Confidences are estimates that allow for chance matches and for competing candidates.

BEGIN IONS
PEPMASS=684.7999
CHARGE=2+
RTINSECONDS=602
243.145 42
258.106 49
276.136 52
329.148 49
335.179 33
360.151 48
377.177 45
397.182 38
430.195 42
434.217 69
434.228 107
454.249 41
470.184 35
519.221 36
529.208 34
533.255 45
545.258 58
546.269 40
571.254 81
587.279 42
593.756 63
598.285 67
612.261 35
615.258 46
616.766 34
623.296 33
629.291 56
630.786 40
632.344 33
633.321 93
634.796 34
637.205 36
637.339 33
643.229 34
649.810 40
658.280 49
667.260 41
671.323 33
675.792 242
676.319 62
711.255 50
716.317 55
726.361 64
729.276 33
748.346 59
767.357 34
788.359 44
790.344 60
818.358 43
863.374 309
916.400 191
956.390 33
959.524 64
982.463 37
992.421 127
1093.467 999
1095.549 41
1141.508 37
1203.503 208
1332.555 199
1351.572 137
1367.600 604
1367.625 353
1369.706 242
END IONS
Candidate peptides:
1. FQTEDDAQTGEK (99%)
Elemental formula: C56H85N15O25; Calculated monoisotopic mass: 1367.5841 Da; Precursor error: +0.8 ppm; Share of listed intensity explained: 38%; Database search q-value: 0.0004; Protein: Protein scribble homolog (Scrib, Q80U72)
Fragment assignments: 1093.467 y10 | 863.374 y8 | 675.792 precursor-H2O^2 | 1203.503 y11-H2O | 992.421 y9 | 434.228 y4 | 633.321 y6 | 748.346 y7 | 545.258 y5-NH3 | 276.136 b2 | 360.151 b3-NH3 | 377.177 b3

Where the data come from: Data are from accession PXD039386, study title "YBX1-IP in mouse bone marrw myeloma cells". Sample from Mus musculus. enzyme=trypsin. The fragmentation method was CID, and the measurements were made on Q Exactive HF.